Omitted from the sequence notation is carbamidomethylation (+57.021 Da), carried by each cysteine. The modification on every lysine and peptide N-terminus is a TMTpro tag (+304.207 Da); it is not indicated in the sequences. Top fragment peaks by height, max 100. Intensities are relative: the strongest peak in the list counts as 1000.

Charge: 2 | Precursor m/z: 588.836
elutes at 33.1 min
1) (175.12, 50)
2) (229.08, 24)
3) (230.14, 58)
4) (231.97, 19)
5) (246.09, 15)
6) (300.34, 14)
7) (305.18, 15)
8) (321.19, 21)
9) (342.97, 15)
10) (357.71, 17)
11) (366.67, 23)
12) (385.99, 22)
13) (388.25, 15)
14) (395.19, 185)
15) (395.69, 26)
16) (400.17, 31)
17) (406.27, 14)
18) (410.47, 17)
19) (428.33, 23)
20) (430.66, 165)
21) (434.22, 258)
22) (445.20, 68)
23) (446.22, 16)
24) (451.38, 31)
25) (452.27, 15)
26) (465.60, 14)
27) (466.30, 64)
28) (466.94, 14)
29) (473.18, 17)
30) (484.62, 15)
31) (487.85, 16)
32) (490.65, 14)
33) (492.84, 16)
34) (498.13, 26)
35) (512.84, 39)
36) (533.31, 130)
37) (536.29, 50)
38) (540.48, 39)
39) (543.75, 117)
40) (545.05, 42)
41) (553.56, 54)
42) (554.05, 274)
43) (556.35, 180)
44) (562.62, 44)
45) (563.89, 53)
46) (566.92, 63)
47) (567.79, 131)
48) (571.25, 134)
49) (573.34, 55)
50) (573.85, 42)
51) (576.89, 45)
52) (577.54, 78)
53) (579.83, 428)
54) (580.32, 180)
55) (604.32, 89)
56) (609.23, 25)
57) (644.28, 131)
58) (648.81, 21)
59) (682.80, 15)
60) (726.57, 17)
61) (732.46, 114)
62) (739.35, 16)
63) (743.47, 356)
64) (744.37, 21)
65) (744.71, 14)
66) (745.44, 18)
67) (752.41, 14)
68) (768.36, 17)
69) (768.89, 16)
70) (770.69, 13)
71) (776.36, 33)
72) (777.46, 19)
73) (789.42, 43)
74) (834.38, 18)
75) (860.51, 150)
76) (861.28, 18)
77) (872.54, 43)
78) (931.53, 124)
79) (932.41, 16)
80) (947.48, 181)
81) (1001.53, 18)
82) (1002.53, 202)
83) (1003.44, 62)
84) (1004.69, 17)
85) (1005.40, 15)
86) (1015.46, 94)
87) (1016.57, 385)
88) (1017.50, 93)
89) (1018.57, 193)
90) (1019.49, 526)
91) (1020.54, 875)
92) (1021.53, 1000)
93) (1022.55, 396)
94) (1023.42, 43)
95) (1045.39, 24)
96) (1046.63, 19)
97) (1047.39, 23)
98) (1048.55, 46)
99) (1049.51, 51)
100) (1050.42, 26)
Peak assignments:
* 175.12 = y1 +R
* 445.20 = y5
* 573.34 = y6 +Q
* 644.28 = y7 +A
* 743.47 = y8 +V
* 434.22 = b1 +E
* 533.31 = b2 +V
* 604.32 = b3 +A
* 732.46 = b4 +Q
* 789.42 = b5 +G
* 860.51 = b6 +A
* 931.53 = b7 +A
* 1002.53 = b8 +A
* 229.08 = y2-17
* 556.35 = y6-17
* 579.83 = prec-18^2
* 446.22 = y5 iso1
* 744.37 = y8 iso1
* 932.41 = b7 iso1
* 1003.44 = b8 iso1
Putative peptide: EVAQGAAAR (confidence 99%)
Modified residues: only the fixed ones | Calculated monoisotopic mass: 1175.6583 Da | Matched intensity: 27% | Bond coverage: 8 of 8 | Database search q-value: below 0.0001 | Neutral mass: 1175.657 Da

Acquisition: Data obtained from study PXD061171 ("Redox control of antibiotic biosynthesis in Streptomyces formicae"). Organism: Streptomyces formicae. The digesting enzyme was trypsin. Which instrument and fragmentation? Orbitrap Eclipse and CID. Fragment masses are of low resolution, good to about 0.5 m/z.